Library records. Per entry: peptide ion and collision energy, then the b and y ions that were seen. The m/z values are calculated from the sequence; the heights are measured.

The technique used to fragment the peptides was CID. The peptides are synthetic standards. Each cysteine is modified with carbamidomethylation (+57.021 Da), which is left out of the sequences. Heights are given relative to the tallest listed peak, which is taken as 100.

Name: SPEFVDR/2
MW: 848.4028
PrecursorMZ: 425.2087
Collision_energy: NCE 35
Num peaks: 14
175.119 14 y1
185.092 26 b2
268.645 1 y4++
290.146 39 y2
314.135 28 b3
333.166 4 y5++
381.693 100 y6++
389.214 47 y3
461.203 14 b4
536.283 69 y4
560.271 6 b5
665.325 68 y5
675.298 7 b6
762.378 2 y6

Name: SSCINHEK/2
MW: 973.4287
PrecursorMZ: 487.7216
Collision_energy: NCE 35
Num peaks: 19
147.113 13 y1
175.071 50 b2
264.132 2 y4++
276.155 17 y2
320.674 3 y5++
335.102 20 b3
350.148 7 b6++
400.690 100 y6++
413.214 27 y3
414.669 28 b7++
444.206 79 y7++
448.186 17 b4
527.257 49 y4
562.229 7 b5
640.341 46 y5
699.288 22 b6
800.372 76 y6
828.331 34 b7
887.404 3 y7

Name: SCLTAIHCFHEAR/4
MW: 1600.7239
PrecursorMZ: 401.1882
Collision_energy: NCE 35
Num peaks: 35
171.424 1 y4+++
175.119 1 y1
188.103 1 y3++
246.156 1 y2
248.070 10 b2
256.632 1 y4++
319.477 3 y7+++
330.167 1 y5++
357.171 3 y8+++
361.154 1 b3
375.199 3 y3
380.850 5 y9+++
392.195 8 b7++
410.182 3 y6++
414.533 17 y10+++
452.228 100 y11+++
462.202 8 b4
472.210 1 b8++
476.545 1 b12+++
478.711 9 y7++
505.571 12 y12+++
512.258 1 y4
533.239 1 b5
535.253 4 y8++
545.744 1 b9++
570.772 13 y9++
621.296 6 y10++
646.323 1 b6
659.326 1 y5
677.838 1 y11++
714.313 1 b12++
783.382 1 b7
819.357 1 y6
1069.500 1 y8
1090.481 1 b9

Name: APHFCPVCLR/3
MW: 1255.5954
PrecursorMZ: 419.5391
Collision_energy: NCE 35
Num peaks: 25
169.097 4 b2
175.119 5 y1
224.620 4 y3++
227.116 2 b4++
274.155 4 y4++
288.203 18 y2
306.156 6 b3
307.131 21 b5++
322.681 100 y5++
355.658 42 b6++
405.192 78 b7++
448.234 98 y3
453.224 6 b4
476.231 7 y7++
485.207 8 b8++
541.749 1 b9++
544.760 5 y8++
547.302 33 y4
593.286 12 y9++
613.255 27 b5
644.355 39 y5
710.308 1 b6
804.385 1 y6
809.376 1 b7
969.407 1 b8